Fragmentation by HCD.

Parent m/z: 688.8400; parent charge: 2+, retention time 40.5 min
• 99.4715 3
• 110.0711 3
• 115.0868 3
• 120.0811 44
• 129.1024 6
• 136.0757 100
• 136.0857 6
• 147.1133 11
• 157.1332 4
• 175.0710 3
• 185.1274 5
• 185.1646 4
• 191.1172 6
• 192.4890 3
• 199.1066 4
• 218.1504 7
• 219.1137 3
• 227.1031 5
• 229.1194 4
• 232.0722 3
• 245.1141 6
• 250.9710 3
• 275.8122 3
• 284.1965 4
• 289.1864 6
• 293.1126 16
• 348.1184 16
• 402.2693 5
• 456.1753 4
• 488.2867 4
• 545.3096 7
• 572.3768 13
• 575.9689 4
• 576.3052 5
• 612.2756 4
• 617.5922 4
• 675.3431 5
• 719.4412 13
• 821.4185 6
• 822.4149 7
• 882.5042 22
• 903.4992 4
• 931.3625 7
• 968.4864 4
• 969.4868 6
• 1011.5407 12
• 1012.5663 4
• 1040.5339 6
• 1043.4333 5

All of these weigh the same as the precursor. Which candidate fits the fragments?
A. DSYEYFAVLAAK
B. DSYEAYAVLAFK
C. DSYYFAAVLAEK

Option A: DSYEYFAVLAAK.

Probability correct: 0.99
Assignments: {"120.0811": "Imm-F", "129.1024": "y1-H2O", "136.0757": "Imm-Y", "147.1133": "y1", "157.1332": "internal LA-CO", "175.0710": "a2", "185.1274": "internal LA", "191.1172": "internal FA-CO", "218.1504": "y2", "219.1137": "internal FA", "284.1965": "internal AVL", "289.1864": "y3", "293.1126": "internal YE", "348.1184": "b3-H2O", "402.2693": "y4", "456.1753": "internal YEY", "572.3768": "y6", "719.4412": "y7", "882.5042": "y8", "1011.5407": "y9"}